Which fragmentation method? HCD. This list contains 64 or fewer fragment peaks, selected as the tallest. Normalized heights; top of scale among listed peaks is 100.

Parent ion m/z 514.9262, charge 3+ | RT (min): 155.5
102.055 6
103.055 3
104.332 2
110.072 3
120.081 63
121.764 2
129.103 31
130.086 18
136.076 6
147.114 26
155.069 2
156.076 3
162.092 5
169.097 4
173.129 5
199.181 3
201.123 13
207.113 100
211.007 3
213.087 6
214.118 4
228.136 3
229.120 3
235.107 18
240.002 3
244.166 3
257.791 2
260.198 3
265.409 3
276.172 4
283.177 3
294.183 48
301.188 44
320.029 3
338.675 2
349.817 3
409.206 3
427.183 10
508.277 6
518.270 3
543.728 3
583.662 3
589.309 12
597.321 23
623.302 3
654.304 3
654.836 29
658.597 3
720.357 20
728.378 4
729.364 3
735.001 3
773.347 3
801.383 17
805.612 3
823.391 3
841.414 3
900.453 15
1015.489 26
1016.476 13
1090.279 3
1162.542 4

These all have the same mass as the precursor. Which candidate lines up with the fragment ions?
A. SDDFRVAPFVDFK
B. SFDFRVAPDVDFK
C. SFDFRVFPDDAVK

Selected: B, SFDFRVAPDVDFK. Compare the matched b and y ions: 5 for A, 10 for B and 5 for C.

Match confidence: 0.99
Interpreted peaks:
207.11 a2
120.08 immonium F
294.18 y2
129.10 y1-H2O
654.84 y11^2
147.11 y1
597.32 y10^2
720.36 y6
235.11 b2
130.09 y1-NH3
427.18 int(PDVD)
213.09 int(PD)
508.28 y4
728.38 y12^2
276.17 y2-H2O
169.10 int(AP)
409.21 y3
623.30 y5
518.27 int(DFRV)